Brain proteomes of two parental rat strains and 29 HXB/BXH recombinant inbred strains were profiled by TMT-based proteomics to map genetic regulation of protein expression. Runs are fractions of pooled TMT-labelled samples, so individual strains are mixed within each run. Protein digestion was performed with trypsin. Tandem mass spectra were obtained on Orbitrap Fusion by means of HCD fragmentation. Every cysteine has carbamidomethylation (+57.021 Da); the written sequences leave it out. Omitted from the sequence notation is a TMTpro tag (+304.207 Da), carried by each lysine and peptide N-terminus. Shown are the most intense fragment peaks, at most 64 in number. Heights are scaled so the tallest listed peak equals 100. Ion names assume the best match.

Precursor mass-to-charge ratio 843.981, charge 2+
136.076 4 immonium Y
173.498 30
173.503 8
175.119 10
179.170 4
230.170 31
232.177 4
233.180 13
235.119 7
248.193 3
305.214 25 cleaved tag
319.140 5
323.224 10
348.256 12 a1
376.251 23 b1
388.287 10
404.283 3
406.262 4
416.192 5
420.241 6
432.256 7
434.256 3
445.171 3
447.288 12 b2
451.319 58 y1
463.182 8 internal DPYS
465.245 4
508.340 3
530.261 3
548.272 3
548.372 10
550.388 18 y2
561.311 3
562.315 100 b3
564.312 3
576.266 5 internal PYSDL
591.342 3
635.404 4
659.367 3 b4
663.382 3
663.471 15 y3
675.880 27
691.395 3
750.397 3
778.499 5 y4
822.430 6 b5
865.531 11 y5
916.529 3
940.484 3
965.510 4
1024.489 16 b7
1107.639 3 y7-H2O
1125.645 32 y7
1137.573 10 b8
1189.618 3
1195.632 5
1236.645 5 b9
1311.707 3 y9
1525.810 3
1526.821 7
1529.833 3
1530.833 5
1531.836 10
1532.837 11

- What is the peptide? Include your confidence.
  AADPYSDLVK (99%)

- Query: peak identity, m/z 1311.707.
  What appears at m/z 1311.707 is y9, namely the last 9 residues (ADPYSDLVK), charge 1+.

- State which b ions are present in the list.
  b1, b2, b3, b4, b5, b7, b8 and b9.